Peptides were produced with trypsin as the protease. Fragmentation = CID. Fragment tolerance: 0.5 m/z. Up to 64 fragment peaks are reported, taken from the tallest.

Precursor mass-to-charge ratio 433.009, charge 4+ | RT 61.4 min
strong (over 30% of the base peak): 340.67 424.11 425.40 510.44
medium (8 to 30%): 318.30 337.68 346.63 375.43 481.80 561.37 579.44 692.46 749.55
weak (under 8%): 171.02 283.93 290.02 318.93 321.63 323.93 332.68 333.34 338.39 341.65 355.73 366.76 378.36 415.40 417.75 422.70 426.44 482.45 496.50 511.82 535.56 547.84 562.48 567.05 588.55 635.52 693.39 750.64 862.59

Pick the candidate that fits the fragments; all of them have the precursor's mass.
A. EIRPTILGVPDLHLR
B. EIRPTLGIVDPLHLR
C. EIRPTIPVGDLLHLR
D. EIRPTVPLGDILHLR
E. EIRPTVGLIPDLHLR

B = EIRPTLGIVDPLHLR. Matching the b and y ions to the spectrum gives 10 for A, 15 for B, 8 for C, 5 for D and 6 for E.

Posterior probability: 99%
Fragment ions: y3 425.40; y5 635.52; y5 2+ 318.30; y9 2+ 510.44; y9 3+ 340.67; y10 2+ 567.05; y10 3+ 378.36; b5-H2O 579.44; b6-H2O 692.46; b7-H2O 749.55; b7-H2O 2+ 375.43; b8-H2O 862.59; y3 isotope 426.44; b6-H2O isotope 693.39